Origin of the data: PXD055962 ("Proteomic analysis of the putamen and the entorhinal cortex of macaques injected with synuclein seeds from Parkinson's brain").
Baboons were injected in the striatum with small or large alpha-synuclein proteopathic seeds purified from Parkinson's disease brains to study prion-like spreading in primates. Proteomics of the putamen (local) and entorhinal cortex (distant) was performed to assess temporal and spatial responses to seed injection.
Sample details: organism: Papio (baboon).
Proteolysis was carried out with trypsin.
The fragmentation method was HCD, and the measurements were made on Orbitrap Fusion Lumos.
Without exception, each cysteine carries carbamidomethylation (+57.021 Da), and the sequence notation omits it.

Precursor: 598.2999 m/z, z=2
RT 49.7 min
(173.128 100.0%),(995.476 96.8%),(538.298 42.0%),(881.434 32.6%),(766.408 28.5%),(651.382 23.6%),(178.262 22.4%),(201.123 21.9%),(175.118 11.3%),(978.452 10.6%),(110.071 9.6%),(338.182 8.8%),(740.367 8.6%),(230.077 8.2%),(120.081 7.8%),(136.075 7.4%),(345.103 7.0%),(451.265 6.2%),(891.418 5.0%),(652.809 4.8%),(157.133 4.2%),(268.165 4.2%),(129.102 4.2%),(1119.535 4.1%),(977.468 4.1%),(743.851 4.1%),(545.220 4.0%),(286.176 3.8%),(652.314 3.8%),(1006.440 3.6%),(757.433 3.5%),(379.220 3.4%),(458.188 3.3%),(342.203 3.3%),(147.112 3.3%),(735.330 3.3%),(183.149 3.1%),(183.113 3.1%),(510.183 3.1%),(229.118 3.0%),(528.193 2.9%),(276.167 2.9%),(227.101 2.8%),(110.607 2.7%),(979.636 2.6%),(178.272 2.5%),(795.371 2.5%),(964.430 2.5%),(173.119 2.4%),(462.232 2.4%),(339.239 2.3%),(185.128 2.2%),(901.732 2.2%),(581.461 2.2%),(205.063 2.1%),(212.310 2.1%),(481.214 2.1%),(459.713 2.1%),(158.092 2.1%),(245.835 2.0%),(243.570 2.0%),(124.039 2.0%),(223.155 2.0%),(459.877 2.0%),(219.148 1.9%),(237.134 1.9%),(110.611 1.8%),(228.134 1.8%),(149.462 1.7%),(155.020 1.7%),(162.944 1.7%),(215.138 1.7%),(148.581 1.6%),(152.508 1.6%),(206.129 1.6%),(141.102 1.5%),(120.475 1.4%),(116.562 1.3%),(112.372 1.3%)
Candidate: SLNDDISLYR
Certainty: confident
Modifications: none
Chemical formula: C51H82N14O19
Explained intensity: 70%
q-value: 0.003
Precursor neutral mass: 1194.585 Da
Peptide ends: one end was not made by the enzyme
Order not shown by the fragments: S1-L2
Peak labels:
a2: 173.13
y8: 995.48
y4: 538.30
y7: 881.43
y6: 766.41
y5: 651.38
b2: 201.12
y1: 175.12
y8-17: 978.45
y2: 338.18
ND internal: 230.08
imm(Y): 136.08
NDD internal: 345.10
y3: 451.27
y8-18: 977.47
b5: 545.22
LNDD internal: 458.19
b2-18: 183.11
DI internal: 229.12
b5-17: 528.19
y1-17: 158.09
LN internal: 228.13